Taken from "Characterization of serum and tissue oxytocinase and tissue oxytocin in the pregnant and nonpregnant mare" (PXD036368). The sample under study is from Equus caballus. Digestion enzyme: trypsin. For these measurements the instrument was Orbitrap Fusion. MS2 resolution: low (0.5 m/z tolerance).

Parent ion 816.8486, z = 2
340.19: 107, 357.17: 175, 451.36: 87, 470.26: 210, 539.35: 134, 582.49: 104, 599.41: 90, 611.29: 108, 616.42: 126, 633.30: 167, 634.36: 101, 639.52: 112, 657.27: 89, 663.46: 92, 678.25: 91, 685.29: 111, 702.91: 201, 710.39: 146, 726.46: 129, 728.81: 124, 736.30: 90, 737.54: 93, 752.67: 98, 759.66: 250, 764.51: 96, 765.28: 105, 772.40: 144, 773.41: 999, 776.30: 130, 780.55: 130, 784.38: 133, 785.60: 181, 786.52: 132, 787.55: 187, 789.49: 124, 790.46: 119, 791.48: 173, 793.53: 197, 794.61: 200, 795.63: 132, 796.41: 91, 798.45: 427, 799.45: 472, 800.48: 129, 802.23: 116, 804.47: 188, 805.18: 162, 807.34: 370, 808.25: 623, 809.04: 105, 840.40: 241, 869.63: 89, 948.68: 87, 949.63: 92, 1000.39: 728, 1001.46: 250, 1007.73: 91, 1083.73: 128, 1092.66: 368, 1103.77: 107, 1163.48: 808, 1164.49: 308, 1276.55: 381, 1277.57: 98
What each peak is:
ion	m/z
y3 +YLR	451.36
y4 +C[Carbamidomethyl]	611.29
y5 +D	726.46
y6 +N	840.40
y7 +C[Carbamidomethyl]	1000.39
y8 +Y	1163.48
y8^2	582.49
y9 +L	1276.55
y10^2 +Q	702.91
b3 +NNQ	357.17
b4 +L	470.26
b5 +Y	633.30
b3-NH3	340.19
b6-NH3	776.30
prec-H2O^2	808.25
y7 13C	1001.46
y8 13C	1164.49
y9 13C	1277.57
Putative peptide: NNQLYC[Carbamidomethyl]NDC[Carbamidomethyl]YLR
How sure: almost certain
Modified residues: carbamidomethylation on C6 and carbamidomethylation on C9; Error: +0.4 ppm; Intensity explained: 38%; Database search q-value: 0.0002; Stretches of unproven order: Y10-R12